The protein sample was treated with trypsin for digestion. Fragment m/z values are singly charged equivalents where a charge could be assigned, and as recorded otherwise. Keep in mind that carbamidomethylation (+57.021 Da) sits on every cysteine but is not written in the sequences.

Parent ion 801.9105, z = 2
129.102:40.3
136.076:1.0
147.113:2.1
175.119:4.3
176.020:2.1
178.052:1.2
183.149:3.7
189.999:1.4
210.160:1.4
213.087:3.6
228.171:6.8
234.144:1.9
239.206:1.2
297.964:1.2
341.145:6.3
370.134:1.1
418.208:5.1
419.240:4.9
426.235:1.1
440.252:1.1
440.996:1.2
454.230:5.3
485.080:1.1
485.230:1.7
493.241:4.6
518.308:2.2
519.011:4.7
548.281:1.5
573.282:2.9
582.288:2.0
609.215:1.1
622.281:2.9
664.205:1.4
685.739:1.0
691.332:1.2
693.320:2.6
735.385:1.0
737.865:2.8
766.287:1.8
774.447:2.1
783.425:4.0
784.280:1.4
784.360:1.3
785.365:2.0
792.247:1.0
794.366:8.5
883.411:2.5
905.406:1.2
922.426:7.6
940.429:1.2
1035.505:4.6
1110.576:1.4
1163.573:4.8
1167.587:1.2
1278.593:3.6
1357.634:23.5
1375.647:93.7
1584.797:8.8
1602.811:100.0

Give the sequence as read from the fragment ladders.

The precursor is at m/z 801.9105, its charge is 2+, and its neutral mass is 1601.806 Da.

y ladder, read from the C-terminal end, beginning with water plus a proton (19.018):
y1 147.113: +128.095 = K
y2 234.144: +87.031 = S
y4 493.241: +259.097 = a gap that could be C(+57.02) + V, or M + Q
y5 622.281: +129.040 = E
y6 693.320: +71.039 = A
y7 794.366: +101.046 = T
y8 922.426: +128.060 = Q
y9 1035.505: +113.079 = L/I
y10 1163.573: +128.068 = Q
y11 1278.593: +115.020 = D
y12 1375.647: +97.054 = P
Going from the last y ion to the whole peptide (MH+): 227.17 = a gap that could be K + V

b ions: N-terminus first, starting mass one proton (1.007):
b2 228.171: +227.164 = a gap that could be K + V
b4 440.252: +212.081 = a gap that could be D + P
b? 1110.576: +670.324 = a gap, left open
b? 1167.587: +57.011 = G
The last b ion falls 417.22 short of MH+ minus water, which corresponds to a gap, left open

b 1167.587 plus y 234.144 differs from the neutral mass plus two protons by 202.09 = a gap that could be A + M, or T + T

That gives (227.164 Da)PDQLQTAEG(202.09 Da)SK; these steps do not settle the rest. Leu and Ile weigh the same, so both are written L.

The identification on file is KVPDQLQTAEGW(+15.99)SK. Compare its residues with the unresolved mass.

The gap of 227.164 is KV, calculated 227.163.
The gap of 202.09 is W(+15.99), calculated 202.074.
Calculated mass 1601.805 Da; observed 1601.806 Da.

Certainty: probable, 90%
Assigned peaks:
  1602.811 precursor
  1375.647 y12
  129.102 y1-H2O
  1357.634 y12-H2O
  794.366 y7
  922.426 y8
  228.171 b2
  341.145 PDQ internal
  454.230 PDQL internal
  418.208 y3-H2O
  1163.573 y10
  493.241 y4
  1035.505 y9
  213.087 PD internal
  1278.593 y11
  573.282 y10-H2O 2+
  622.281 y5
  737.865 y13 2+
  693.320 y6
  147.113 y1
  582.288 y10 2+
  234.144 y2
  1110.576 b10
  210.160 b2-H2O
  1167.587 b11
  905.406 y8-NH3
  440.252 b4